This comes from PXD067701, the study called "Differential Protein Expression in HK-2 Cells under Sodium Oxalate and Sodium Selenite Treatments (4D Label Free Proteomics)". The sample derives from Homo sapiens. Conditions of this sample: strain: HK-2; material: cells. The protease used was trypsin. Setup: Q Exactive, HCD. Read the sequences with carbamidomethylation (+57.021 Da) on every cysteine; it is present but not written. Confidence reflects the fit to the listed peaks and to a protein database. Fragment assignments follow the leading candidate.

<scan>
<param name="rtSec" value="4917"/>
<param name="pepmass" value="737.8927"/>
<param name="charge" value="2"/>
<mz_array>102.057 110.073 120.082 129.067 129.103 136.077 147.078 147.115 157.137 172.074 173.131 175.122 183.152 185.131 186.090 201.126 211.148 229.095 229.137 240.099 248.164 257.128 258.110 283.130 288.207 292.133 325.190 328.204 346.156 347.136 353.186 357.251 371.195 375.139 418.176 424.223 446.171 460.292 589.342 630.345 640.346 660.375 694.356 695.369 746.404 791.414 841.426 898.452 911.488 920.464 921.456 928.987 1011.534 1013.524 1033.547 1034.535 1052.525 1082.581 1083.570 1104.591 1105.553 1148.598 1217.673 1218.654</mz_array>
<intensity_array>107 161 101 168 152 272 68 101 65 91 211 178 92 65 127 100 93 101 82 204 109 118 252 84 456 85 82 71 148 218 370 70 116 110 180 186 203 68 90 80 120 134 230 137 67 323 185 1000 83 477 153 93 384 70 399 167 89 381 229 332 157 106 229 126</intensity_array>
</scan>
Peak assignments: [(175.122, "y1 +R"), (460.292, "y4 +LTA"), (589.342, "y5 +E"), (660.375, "y6 +A"), (791.414, "y7 +M"), (920.464, "y8 +E"), (1033.547, "y9 +L"), (1104.591, "y10 +A"), (1217.673, "y11 +L"), (258.110, "b2 +EQ"), (371.195, "b3 +L"), (229.137, "y2-NH3"), (240.099, "b2-H2O"), (353.186, "b3-H2O"), (424.223, "b4-H2O"), (102.057, "a1")]
Possible sequences:
  EQLALEMAELTAR (0.99)
Modified residues: none; Calculated mass: 1473.7497 Da; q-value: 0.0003; Organism: Homo sapiens; Observed mass: 1473.771 Da; Specificity: one end was not made by the enzyme